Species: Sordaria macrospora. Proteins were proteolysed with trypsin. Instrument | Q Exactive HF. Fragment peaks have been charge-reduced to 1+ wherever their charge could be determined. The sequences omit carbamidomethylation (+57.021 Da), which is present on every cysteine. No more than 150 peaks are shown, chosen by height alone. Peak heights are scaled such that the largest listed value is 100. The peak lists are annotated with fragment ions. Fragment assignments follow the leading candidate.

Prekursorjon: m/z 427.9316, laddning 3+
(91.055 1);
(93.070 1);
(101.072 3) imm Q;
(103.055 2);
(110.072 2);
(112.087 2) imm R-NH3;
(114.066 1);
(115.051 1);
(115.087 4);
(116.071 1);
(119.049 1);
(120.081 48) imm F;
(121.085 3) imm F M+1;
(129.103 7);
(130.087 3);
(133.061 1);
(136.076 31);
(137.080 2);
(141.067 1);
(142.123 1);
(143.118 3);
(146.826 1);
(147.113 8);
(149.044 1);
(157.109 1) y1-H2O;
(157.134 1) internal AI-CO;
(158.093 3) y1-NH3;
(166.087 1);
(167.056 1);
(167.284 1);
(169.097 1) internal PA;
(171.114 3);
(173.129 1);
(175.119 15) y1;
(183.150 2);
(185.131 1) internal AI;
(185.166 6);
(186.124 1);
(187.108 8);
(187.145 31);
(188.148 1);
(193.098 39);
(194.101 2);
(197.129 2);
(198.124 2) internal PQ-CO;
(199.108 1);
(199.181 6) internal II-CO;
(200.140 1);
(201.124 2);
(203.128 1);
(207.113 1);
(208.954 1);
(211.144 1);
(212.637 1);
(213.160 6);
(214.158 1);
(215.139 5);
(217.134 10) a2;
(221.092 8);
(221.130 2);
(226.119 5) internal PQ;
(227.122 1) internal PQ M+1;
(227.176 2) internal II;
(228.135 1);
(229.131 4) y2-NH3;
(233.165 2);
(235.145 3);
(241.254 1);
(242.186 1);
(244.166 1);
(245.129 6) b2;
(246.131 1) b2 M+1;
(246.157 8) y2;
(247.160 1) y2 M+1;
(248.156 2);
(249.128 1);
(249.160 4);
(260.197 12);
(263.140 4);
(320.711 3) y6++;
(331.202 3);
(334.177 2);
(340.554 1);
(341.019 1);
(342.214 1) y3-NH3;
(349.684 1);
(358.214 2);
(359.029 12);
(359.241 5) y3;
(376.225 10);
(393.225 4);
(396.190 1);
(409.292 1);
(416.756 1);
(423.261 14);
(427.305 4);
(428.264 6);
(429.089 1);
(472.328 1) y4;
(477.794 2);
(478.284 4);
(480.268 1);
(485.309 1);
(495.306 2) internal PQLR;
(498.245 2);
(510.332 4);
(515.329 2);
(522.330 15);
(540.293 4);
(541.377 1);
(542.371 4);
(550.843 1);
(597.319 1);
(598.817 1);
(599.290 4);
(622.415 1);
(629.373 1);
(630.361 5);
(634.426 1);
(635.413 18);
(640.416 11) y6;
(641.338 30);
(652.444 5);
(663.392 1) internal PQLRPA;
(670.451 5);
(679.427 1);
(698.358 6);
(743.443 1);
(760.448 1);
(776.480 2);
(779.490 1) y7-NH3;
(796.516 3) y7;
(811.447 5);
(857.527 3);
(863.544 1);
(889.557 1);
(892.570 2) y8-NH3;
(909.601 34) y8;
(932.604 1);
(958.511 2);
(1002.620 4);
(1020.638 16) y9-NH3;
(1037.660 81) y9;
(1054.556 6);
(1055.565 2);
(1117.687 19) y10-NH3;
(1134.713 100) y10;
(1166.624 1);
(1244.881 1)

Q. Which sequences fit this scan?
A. FPQLRPAIIAR, 99%

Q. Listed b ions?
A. b2.

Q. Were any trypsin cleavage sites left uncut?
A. Missed sites: 0.

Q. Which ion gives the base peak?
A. m/z 1134.713 is identified as y10, representing the last 10 residues (PQLRPAIIAR), charge 1+.

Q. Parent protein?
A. Coatomer subunit beta (SMACR_07343, A0A8S8ZH61), residues 427 to 437.